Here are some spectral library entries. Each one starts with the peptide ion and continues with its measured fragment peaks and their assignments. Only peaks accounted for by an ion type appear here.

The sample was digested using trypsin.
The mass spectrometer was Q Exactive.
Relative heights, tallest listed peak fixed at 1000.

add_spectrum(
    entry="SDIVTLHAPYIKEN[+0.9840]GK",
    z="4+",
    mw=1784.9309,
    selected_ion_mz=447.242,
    ms2=[(102.0555,124,"immonium E"),(110.0721,1000,"immonium H"),(129.1027,727,"y1-H2O"),(130.0864,169,"y1-NH3"),(136.0763,352,"immonium Y"),(147.1132,228,"y1"),(175.0720,326,"a2"),(186.1245,72,"y2-H2O"),(203.0669,286,"b2"),(204.1347,396,"y2"),(319.1617,88,"y3"),(322.1880,235,"internal LHA"),(332.1597,63,"internal APY"),(334.1876,69,"internal TLH-H2O"),(352.1980,337,"internal TLH"),(374.2089,75,"internal PYI"),(430.1932,120,"y4-H2O"),(576.2997,317,"y5"),(689.3845,129,"y6"),(746.3706,117,"internal PYIKEN[+0.9840]"),(949.5006,808,"y8"),(1020.5401,222,"y9"),(1157.5957,178,"y10")]
)
Match probability: 99%

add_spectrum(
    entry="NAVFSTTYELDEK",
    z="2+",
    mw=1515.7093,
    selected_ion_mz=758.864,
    ms2=[(102.0557,71,"immonium E"),(120.0814,458,"immonium F"),(129.1026,234,"y1-H2O"),(130.0865,88,"y1-NH3"),(136.0760,388,"immonium Y"),(147.1133,125,"y1"),(158.0927,1000,"a2"),(186.0877,1000,"b2"),(201.1237,135,"internal LD-CO"),(229.1186,53,"internal LD"),(235.1081,56,"internal FS"),(237.1237,57,"internal TY-CO"),(245.0772,49,"internal DE"),(257.1607,50,"a3"),(258.1451,176,"y2-H2O"),(265.1196,115,"internal TY"),(267.1459,101,"b3-H2O"),(268.1287,211,"b3-NH3"),(276.1559,192,"y2"),(285.1567,784,"b3"),(293.1154,141,"internal YE"),(376.1494,42,"internal TYE-H2O"),(391.1839,193,"y3"),(394.1639,102,"internal TYE"),(504.2685,292,"y4"),(633.3135,179,"y5"),(796.3706,154,"y6"),(897.4207,154,"y7"),(998.4646,85,"y8"),(1085.4989,169,"y9"),(1232.5742,256,"y10")]
)
Match probability: 99%

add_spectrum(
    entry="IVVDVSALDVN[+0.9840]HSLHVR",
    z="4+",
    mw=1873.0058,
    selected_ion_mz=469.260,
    ms2=[(110.0701,453,"immonium H"),(159.0765,40,"internal SA"),(169.0972,186,"internal VS-H2O"),(173.1287,39,"internal SL-CO"),(175.1195,289,"y1"),(185.1651,635,"a2"),(187.1083,601,"internal VS"),(201.1240,88,"internal SL"),(213.1600,366,"b2"),(215.1030,226,"internal VD"),(225.0992,87,"internal HS"),(229.1183,45,"internal LD"),(258.1446,41,"internal VSA"),(274.1883,43,"y2"),(284.1223,86,"internal DVS-H2O"),(302.1365,47,"internal DVS"),(314.1698,99,"internal VVD"),(352.1611,48,"internal VN[+0.9840]H"),(365.7109,76,"y6-H2O++"),(387.1873,78,"internal SALD"),(411.2479,104,"y3"),(427.2547,144,"b4"),(472.7521,88,"y8-H2O++"),(524.3308,70,"y4"),(611.3627,830,"y5"),(674.8511,82,"y12++"),(748.4248,1000,"y6"),(845.4384,297,"y7-H2O"),(863.4435,991,"y7"),(962.5179,344,"y8")]
)
Match probability: 98%